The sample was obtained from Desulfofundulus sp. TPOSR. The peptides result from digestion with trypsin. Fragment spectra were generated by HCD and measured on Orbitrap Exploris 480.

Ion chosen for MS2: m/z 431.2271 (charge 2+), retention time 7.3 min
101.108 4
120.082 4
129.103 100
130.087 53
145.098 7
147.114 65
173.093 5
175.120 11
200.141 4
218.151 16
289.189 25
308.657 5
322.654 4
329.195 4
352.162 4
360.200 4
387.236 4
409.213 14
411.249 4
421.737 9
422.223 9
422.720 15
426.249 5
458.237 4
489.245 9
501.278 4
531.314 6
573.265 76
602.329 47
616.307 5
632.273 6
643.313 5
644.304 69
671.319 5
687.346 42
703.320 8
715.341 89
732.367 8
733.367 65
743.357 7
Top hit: TAREDAAK (high)
Chemical formula: C34H60N12O14; Error: +5.2 ppm; Intensity explained: 70%; Bonds covered: 6 of 7; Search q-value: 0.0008; Termini: one end was not made by the enzyme
Fragment assignments:
- y1-H2O, 129.103
- b7, 715.341
- b5, 573.265
- b6, 644.304
- y1, 147.114
- y1-NH3, 130.087
- a7, 687.346
- y3, 289.189
- y2, 218.151
- parent-H2O^2, 422.223
- a2, 145.098
- a6, 616.307
- b2, 173.093
- b4, 458.237
- b6^2, 322.654
- Imm-K, 101.108
- y2-H2O, 200.141
- b3, 329.195